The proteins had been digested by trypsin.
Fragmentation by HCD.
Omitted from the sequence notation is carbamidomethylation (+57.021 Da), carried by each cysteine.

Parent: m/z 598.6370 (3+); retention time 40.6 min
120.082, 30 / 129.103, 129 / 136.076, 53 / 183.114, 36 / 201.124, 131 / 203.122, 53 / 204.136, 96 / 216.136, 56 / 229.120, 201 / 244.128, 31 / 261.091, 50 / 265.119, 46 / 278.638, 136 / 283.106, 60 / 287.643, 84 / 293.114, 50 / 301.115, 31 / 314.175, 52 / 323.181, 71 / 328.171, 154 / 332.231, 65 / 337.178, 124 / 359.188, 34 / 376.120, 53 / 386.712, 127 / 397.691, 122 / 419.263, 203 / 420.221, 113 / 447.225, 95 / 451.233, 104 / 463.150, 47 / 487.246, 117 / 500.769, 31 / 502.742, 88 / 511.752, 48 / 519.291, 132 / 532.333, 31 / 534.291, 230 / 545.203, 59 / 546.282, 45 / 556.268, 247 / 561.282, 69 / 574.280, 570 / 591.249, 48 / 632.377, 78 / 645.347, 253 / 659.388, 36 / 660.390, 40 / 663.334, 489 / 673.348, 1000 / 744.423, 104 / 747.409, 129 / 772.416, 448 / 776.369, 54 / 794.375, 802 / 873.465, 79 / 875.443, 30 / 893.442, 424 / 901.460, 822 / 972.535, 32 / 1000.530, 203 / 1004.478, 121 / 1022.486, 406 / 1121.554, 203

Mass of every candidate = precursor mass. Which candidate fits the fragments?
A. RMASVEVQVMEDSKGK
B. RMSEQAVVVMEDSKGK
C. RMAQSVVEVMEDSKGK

C
Per candidate, the matched b and y ions number 14 for A, 14 for B and 26 for C.

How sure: 0.99
Identified fragments:
y2	204.136
y3	332.231
y4	419.263
y5	534.291
y6	663.334
y7	794.375
y7^2	397.691
y8	893.442
y8^2	447.225
y9	1022.486
y9^2	511.752
y10	1121.554
y10^2	561.282
b3	359.188
b4	487.246
b4^2	244.128
b5	574.280
b5^2	287.643
b6	673.348
b6^2	337.178
b7	772.416
b7^2	386.712
b8	901.460
b8^2	451.233
b9	1000.530
b9^2	500.769
y1-18	129.103
y7-18	776.369
y9-18	1004.478
y9-18^2	502.742
b5-18	556.268
b5-18^2	278.638
b6-18^2	328.171
a5	546.282
a7	744.423
a8	873.465
a9	972.535
int. VE-28	201.124
int. SK	216.136
int. VE	229.120
int. ME	261.091
int. MED	376.120
int. MEDS	463.150